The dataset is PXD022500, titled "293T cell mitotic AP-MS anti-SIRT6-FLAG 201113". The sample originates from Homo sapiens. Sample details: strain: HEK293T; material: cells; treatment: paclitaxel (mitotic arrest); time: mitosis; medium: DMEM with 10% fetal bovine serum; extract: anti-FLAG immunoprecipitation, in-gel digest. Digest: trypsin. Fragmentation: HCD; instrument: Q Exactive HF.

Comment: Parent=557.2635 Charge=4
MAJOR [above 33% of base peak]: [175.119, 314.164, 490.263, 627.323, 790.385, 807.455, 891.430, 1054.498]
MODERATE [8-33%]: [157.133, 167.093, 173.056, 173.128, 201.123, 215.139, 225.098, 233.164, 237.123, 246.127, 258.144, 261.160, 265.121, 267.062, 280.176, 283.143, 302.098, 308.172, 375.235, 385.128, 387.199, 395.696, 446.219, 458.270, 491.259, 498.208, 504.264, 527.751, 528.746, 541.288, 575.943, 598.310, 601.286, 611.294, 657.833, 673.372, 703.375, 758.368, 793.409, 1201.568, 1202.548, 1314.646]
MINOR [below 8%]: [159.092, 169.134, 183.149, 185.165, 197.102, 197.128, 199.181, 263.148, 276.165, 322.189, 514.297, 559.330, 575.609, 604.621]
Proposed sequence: DGEISHC(cam)LLFYTYHDVTR 0.99
Modified residues: carbamidomethylation on C7 | Precursor error: +1.7 ppm | Protein: RecQ-like DNA helicase BLM (BLM, P54132) | Observed mass: 2225.025 Da | Residues the ladder does not order: D1-G2, H6-L8
Fragment annotation: b2 173.06 | internal IS-CO 173.13 | y1 175.12 | internal SH-CO 197.10 | internal IS 201.12 | internal SH 225.10 | internal LF-CO 233.16 | y4-NH3++ 237.12 | internal LF 261.16 | internal YT 265.12 | y2 276.17 | b3 302.10 | y5++ 314.16 | y3 375.24 | internal SHC(cam) 385.13 | y6++ 395.70 | y7++ 446.22 | y4 490.26 | y8++ 527.75 | y13+++ 575.61 | y9++ 601.29 | y14+++ 604.62 | y5 627.32 | y10++ 657.83 | y6 790.39 | y7 891.43 | y8 1054.50 | y9 1201.57 | y10 1314.65